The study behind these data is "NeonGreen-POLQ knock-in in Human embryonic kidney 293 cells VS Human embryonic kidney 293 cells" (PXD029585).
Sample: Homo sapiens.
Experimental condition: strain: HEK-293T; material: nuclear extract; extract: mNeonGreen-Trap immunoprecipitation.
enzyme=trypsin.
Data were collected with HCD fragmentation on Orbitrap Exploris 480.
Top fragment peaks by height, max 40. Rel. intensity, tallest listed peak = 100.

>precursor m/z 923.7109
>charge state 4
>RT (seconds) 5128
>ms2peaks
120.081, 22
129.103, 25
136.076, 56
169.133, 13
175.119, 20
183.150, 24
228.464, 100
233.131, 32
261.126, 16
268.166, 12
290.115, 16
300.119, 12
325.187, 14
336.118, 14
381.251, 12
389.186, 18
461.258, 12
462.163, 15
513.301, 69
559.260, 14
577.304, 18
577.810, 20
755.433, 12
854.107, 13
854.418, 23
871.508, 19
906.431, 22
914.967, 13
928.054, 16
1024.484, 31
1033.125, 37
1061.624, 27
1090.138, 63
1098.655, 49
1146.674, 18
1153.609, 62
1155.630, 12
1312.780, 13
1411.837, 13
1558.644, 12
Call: EKNEAENLEENEEPFVAPLGLSVPSDVELPPTAK - tentative
Peak assignments: {"imm(F)": 120.081, "y1-H2O": 129.103, "y5": 513.301, "y11++": 577.304, "y11++ isotope": 577.810, "y7": 755.433, "y11": 1153.609, "b13": 1558.644}